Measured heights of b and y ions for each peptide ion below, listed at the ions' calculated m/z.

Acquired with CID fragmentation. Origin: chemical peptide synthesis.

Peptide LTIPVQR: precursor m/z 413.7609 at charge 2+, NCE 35
713.430 3 (y6),
652.403 5 (b6),
612.383 40 (y5),
524.344 1 (b5),
499.299 100 (y4),
425.276 1 (b4),
402.246 2 (y3),
357.219 25 (y6^2),
328.223 6 (b3),
306.695 19 (y5^2),
303.178 1 (y2),
250.153 2 (y4^2),
215.139 17 (b2),
175.119 7 (y1)

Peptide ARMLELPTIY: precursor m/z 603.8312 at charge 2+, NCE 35
1025.581 28 (b9),
979.517 2 (y8),
912.497 32 (b8),
848.476 1 (y7),
811.449 2 (b7),
735.392 2 (y6),
714.397 100 (b6),
568.313 1 (y9^2),
513.294 82 (b9^2),
493.266 96 (y4),
472.270 22 (b4),
456.752 11 (b8^2),
406.228 3 (b7^2),
396.213 1 (y3),
359.186 3 (b3),
301.160 1 (b5^2),
295.165 14 (y2),
228.146 2 (b2),
182.081 5 (y1)

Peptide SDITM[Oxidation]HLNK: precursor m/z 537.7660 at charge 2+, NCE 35
987.493 1 (y8),
928.419 47 (b8),
872.466 25 (y7),
814.376 28 (b7),
759.382 62 (y6),
701.292 11 (b6),
658.334 26 (y5),
564.233 4 (b5),
511.299 22 (y4),
494.250 16 (y8^2),
436.737 100 (y7^2),
417.198 67 (b4),
407.692 2 (b7^2),
380.195 7 (y6^2),
374.240 11 (y3),
351.150 1 (b6^2),
329.671 1 (y5^2),
316.150 9 (b3),
261.156 20 (y2),
256.153 1 (y4^2),
203.066 4 (b2)

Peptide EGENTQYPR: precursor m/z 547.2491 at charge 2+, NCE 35
964.448 1 (y8),
919.379 1 (b8),
907.427 1 (y7),
822.326 11 (b7),
778.384 12 (y6),
664.341 20 (y5),
659.263 8 (b6),
563.294 29 (y4),
531.205 5 (b5),
482.728 1 (y8^2),
454.217 2 (y7^2),
435.235 89 (y3),
430.157 2 (b4),
389.696 2 (y6^2),
332.674 1 (y5^2),
316.114 2 (b3),
282.150 1 (y4^2),
272.172 100 (y2),
187.071 1 (b2),
175.119 6 (y1)